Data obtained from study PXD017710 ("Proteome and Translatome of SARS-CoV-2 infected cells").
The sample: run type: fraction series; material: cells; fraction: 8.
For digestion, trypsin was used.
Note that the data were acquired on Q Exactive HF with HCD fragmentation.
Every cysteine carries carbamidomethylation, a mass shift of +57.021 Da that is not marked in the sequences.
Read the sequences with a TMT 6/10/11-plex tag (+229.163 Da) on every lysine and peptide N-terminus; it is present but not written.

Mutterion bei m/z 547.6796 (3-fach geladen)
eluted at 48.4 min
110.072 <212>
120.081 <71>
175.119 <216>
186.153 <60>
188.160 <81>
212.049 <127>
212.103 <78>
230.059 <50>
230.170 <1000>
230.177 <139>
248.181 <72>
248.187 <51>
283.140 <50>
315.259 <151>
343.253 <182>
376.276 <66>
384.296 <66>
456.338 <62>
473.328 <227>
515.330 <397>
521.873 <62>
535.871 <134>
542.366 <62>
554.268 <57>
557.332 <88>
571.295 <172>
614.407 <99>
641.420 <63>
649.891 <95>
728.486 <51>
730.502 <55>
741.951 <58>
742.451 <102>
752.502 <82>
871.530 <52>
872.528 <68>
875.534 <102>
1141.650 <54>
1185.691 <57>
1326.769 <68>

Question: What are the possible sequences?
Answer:
- ILGTVKPNANR	near certain

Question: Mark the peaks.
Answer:
175.119: y1
230.170: whole tag
283.140: int. PNA
315.259: a1
343.253: b1
456.338: b2
535.871: b6^2+
554.268: y5-NH3
571.295: y5
614.407: b4
641.420: b8^2+
649.891: y10^2+
1185.691: y9

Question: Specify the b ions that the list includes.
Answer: b1, b2, b4, b6 and b8.

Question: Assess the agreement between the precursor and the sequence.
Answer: We calculate m/z 547.6786, so the error is +1.9 ppm.